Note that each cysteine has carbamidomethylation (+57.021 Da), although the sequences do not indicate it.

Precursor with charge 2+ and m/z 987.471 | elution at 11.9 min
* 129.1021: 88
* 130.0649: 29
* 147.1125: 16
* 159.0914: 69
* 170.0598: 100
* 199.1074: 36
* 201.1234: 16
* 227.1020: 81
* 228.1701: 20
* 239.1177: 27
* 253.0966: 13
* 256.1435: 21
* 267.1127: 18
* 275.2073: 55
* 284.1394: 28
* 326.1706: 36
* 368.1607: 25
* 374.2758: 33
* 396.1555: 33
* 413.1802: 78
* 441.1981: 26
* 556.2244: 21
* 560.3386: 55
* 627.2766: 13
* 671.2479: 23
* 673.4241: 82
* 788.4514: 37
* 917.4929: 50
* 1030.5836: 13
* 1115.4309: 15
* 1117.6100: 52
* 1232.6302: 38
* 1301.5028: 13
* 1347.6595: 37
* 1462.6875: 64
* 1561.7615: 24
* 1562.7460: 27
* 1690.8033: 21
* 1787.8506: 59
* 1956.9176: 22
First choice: WPEVDDDSIEDLGEVKK
Est. probability: 0.99
Runners-up: nothing close
Monoisotopic mass: 1972.9266 Da
Explained intensity: 79%
Bond coverage: 15 of 16
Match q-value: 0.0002
Annotation: {"129.1021": "y1-H2O", "147.1125": "y1", "159.0914": "immonium W", "199.1074": "int(PE-CO)", "201.1234": "int(SI)", "227.1020": "int(PE)", "228.1701": "int(VK)", "256.1435": "a2", "275.2073": "y2", "284.1394": "b2", "326.1706": "int(PEV)", "374.2758": "y3", "413.1802": "b3", "441.1981": "int(PEVD)", "556.2244": "int(PEVDD)", "560.3386": "y5", "627.2766": "b5", "671.2479": "int(PEVDDD)", "673.4241": "y6", "788.4514": "y7", "917.4929": "y8", "1030.5836": "y9", "1117.6100": "y10", "1232.6302": "y11", "1347.6595": "y12", "1462.6875": "y13", "1561.7615": "y14", "1690.8033": "y15", "1787.8506": "y16"}

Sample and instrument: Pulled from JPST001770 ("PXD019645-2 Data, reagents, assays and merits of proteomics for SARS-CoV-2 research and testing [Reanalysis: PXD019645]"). Enzyme: trypsin. The peptides were measured on Orbitrap Fusion Lumos.